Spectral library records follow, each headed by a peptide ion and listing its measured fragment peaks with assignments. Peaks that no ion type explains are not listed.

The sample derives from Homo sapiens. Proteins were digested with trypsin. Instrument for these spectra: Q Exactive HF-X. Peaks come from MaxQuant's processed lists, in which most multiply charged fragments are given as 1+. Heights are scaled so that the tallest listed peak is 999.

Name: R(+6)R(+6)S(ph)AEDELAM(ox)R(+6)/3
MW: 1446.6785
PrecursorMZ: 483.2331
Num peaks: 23
233.158 257 b4-H3PO4²⁺
246.627 435 b3²⁺
297.679 145 b5-H3PO4²⁺
335.213 517 y3-CH4SO
355.193 733 b6-H3PO4²⁺
399.212 204 y3
448.297 553 y4-CH4SO
476.258 140 b8-H3PO4²⁺
477.232 177 parent-H2O³⁺
511.771 157 b9-H3PO4²⁺
512.293 139 y4
525.245 191 b8²⁺
560.767 98 b9²⁺
577.342 823 y5-CH4SO
641.340 192 y5
692.331 532 b5
692.365 586 y6-CH4SO
756.369 84 y6
807.356 999 b6
821.408 273 y7-CH4SO
838.423 237 b7-H3PO4
892.442 414 y8-CH4SO
936.397 795 b7
Est. probability: 0.99